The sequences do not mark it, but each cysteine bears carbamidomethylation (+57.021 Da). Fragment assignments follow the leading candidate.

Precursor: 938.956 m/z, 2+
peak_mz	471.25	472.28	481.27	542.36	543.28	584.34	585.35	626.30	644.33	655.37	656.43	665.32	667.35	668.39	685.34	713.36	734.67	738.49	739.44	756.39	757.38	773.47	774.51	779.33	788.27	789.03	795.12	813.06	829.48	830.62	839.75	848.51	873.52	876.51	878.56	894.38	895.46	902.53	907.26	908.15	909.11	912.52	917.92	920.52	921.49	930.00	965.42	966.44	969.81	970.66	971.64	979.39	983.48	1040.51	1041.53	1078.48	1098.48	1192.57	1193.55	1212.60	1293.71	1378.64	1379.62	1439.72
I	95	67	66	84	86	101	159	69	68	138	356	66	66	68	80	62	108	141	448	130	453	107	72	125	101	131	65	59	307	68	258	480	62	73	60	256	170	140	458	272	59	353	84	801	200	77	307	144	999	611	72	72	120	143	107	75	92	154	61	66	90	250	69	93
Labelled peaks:
  665.32 y7+
  779.33 y8+
  894.38 y9+
  965.42 y10+
  1078.48 y11+
  1192.57 y12+
  1378.64 y14+
  685.34 b7+
  912.52 b9+
  983.48 b10+
  1098.48 b11+
  1212.60 b12+
  1439.72 b15+
  876.51 y9-H2O+
  481.27 b5-H2O+
  667.35 b7-H2O+
  668.39 b7-NH3+
  471.25 a5+
  930.00 prec-H2O++
  966.44 y10+ M+1
  1193.55 y12+ M+1
  1379.62 y14+ M+1
Shortlist:
1. GINTLGENIADNGGLGQAY (prob. 90%)
Elemental formula: C79H125N23O30
Monoisotopic mass: 1875.8963 Da
Matched intensity: 24%
Bonds covered: 8 of 18
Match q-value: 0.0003
Protein: Neprilysin (MME, P08473)
Protein positions: 641-659
Taxon: Homo sapiens
Observed mass: 1875.897 Da
Specificity: one end was not made by the enzyme
Order taken from the database: G1-L5, G6-E7, G13-L15, G16-Y19

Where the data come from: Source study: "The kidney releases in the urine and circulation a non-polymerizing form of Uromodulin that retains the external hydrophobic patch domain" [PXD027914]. The sample was taken from Homo sapiens. Sample conditions: method: Orbitrap Fusion Lumos, chymotrypsin digest, CID. Proteins were proteolysed with chymotrypsin. Fragmentation technique: CID. Fragment m/z values are accurate only to about 0.5.